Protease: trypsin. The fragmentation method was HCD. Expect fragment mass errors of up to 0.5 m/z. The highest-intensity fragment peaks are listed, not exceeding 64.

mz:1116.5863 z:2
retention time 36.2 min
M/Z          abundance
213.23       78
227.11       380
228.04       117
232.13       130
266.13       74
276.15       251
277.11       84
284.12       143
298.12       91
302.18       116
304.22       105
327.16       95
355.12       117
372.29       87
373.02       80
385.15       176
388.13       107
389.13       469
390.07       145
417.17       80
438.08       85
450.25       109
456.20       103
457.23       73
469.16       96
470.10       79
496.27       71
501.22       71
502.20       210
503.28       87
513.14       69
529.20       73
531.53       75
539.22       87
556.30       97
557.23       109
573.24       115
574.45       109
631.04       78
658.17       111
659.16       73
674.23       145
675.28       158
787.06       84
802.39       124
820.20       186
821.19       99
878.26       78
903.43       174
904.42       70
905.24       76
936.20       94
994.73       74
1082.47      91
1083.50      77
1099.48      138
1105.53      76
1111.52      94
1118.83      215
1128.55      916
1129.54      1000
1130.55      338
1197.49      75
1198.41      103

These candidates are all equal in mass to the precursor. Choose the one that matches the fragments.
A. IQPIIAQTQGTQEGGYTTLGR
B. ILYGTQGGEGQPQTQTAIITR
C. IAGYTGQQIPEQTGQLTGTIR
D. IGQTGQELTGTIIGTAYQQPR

B = ILYGTQGGEGQPQTQTAIITR.

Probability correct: 99%
Fragment matches: 227.11 b2, 276.15 y2, 389.13 y3, 502.20 y4, 503.28 y4 iso1, 573.24 y5, 658.17 b6-H2O, 674.23 y6, 802.39 y7, 903.43 y8, 904.42 y8 iso1, 1111.52 y10-NH3, 1128.55 y10